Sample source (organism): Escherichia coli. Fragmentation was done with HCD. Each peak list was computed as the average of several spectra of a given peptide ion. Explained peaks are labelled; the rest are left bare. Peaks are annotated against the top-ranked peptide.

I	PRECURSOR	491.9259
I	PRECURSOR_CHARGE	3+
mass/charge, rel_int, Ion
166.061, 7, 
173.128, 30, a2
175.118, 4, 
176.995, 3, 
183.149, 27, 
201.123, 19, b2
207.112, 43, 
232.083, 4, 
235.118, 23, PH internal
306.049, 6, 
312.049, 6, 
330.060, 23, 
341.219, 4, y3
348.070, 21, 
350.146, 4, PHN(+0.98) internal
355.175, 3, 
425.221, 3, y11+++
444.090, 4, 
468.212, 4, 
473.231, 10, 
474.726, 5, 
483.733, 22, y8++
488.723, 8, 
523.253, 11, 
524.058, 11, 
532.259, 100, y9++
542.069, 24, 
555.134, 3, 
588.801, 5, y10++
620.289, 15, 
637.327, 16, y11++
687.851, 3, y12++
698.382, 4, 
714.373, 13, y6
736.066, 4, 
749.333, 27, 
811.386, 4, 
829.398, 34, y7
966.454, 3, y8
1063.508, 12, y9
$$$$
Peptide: VTPIPHN(+0.98)GC(+57.02)RPPK
Conf.: 0.99
Lower-ranked matches: n/a
Modified residues: deamidation on N7 and carbamidomethylation on C9
Calculated mass: 1472.7558 Da
Bond coverage: 8 of 12
Source protein: Small ribosomal subunit protein uS11 (rpsK, P0A7R9)
Species: Escherichia coli